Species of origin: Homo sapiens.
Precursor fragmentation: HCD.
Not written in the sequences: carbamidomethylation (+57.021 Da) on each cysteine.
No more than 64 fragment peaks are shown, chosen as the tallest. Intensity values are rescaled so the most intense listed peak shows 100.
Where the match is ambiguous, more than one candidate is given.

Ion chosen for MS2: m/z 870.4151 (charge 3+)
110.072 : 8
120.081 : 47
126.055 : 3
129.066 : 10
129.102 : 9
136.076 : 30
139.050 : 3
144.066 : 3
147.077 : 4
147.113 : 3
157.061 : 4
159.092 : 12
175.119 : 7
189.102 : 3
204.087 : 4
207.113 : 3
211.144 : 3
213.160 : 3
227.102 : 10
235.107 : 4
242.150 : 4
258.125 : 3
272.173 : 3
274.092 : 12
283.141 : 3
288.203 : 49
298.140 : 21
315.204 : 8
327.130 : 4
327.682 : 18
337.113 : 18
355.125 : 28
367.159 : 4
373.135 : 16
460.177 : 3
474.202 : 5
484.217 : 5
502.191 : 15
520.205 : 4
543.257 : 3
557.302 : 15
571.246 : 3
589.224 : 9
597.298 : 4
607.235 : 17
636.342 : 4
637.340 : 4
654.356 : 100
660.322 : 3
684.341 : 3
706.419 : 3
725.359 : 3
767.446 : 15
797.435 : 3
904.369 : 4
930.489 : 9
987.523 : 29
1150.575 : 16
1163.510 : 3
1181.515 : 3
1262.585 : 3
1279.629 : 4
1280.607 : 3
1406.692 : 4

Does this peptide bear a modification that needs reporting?
Yes; cyclisation to pyroglutamate on the N-terminus.

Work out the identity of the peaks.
[(120.081, "imm(F)"), (136.076, "imm(Y)"), (159.092, "imm(W)"), (175.119, "y1"), (207.113, "int SF-CO"), (211.144, "int LP"), (227.102, "int PE"), (235.107, "int SF"), (242.150, "int LQ"), (258.125, "int AW"), (288.203, "y2"), (298.140, "int PEA"), (327.682, "y6++"), (355.125, "b4-H2O"), (367.159, "int PPGD"), (373.135, "b4"), (484.217, "int PEAW"), (502.191, "b5-H2O"), (520.205, "b5"), (557.302, "y5"), (589.224, "b6-H2O"), (597.298, "int PEAWL"), (607.235, "b6"), (636.342, "y6-H2O"), (654.356, "y6"), (725.359, "int PEAWLQ"), (767.446, "y7"), (904.369, "b9"), (987.523, "y9"), (1150.575, "y10"), (1406.692, "y12")]

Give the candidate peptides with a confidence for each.
(pyro)-QSSSFSPEAWLQQYGYLPPGDLR
Match probability: 0.99